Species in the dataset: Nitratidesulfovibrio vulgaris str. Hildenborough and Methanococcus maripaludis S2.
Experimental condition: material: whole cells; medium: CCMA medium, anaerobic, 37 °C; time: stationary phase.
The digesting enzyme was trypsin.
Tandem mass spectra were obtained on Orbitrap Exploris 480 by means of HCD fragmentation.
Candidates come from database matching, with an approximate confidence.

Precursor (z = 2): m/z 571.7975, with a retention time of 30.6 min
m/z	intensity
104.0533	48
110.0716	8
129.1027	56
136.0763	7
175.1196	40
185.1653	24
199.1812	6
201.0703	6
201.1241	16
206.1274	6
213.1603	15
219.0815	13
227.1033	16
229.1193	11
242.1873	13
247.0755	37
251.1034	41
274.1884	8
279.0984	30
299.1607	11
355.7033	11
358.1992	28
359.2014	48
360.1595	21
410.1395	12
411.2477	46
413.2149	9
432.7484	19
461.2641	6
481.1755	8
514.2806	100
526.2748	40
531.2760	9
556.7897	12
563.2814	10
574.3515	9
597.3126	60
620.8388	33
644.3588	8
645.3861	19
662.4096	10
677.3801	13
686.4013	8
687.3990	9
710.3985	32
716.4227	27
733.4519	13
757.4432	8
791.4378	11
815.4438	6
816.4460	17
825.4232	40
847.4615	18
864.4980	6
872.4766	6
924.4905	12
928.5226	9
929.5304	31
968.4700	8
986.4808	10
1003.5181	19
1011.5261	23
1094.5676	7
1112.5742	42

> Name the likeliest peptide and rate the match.
* DYMAALFRR: 0.99

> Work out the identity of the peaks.
104.0533 immonium M
136.0763 immonium Y
175.1196 y1+
251.1034 a2+
279.0984 b2+
410.1395 b3+
432.7484 y7++
461.2641 y3-NH3+
481.1755 b4+
514.2806 y8++
563.2814 precursor-NH3++
574.3515 y4-NH3+
645.3861 y5-NH3+
662.4096 y5+
716.4227 y6-NH3+
733.4519 y6+
847.4615 y7-NH3+
864.4980 y7+
968.4700 b8+
Probable second peptide in the scan: MDILKTSVDLADHVR (3+, m/z 571.64): b2+ 247.0755, y2+ 274.1884, b3+ 360.1595, y3+ 411.2477, y4+ 526.2748, y5+ 597.3126, y6+ 710.3985, y7+ 825.4232, y8+ 924.4905, b9+ 1003.5181, y9+ 1011.5261, y10+ 1112.5742